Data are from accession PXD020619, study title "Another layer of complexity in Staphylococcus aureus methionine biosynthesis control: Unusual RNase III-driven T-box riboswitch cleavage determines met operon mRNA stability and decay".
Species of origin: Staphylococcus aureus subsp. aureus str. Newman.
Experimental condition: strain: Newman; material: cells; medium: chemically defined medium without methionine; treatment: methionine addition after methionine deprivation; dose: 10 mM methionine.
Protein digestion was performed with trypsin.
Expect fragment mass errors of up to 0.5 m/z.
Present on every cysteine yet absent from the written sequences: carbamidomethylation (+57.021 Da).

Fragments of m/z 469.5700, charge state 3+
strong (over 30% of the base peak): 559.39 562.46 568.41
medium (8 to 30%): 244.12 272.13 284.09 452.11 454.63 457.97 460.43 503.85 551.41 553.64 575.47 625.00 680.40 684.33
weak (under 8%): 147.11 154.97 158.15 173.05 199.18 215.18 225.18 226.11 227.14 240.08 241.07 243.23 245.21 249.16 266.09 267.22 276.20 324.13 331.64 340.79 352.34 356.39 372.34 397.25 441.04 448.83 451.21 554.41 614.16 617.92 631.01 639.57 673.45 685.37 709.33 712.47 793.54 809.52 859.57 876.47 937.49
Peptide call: (+26.02)-EQWGSLEEFKK, likely
Explained peaks:
* 147.11 = y1
* 551.41 = y4
* 276.20 = y4^2
* 680.40 = y5
* 340.79 = y5^2
* 793.54 = y6
* 397.25 = y6^2
* 441.04 = y7^2
* 937.49 = y8
* 562.46 = y9^2
* 284.09 = b2
* 614.16 = b5
* 631.01 = b10^2
* 460.43 = y8-18^2
* 266.09 = b2-18
* 452.11 = b3-18
* 709.33 = b6-18
* 553.64 = y9-18^2 or y9-17^2